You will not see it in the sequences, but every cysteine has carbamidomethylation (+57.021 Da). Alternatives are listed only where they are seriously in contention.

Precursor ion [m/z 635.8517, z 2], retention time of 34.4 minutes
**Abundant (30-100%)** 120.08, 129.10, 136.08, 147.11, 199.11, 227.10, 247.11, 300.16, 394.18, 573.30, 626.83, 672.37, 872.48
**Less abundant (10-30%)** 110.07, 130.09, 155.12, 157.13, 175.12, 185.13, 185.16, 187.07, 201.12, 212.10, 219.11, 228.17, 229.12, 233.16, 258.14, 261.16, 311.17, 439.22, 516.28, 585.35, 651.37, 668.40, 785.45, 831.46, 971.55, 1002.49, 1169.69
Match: GEIVSIVGPSGAGK (prob. 0.99)
PTMs: none
Calculated monoisotopic mass: 1269.6929 Da
Precursor mass error: -3.2 ppm
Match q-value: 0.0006
Neutral mass: 1269.689 Da
Stretches of unproven order: G1-E2, P9-G13
Peak annotations: y1-H2O at 129.10; y1-NH3 at 130.09; y1 at 147.11; b2 at 187.07; y3-NH3 at 258.14; b3 at 300.16; y6 at 516.28; y7 at 573.30; y8 at 672.37; y9 at 785.45; y10 at 872.48; y11 at 971.55

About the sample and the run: The sample under study is from Prevotella intermedia ATCC 25611 = DSM 20706. Recorded for this sample: strain: ATCC 25611; medium: brain-heart infusion and tryptic soy broth with hemin, vitamin K and cysteine; time: 24 h growth. Proteolysis: trypsin. Measured on Orbitrap Fusion Lumos.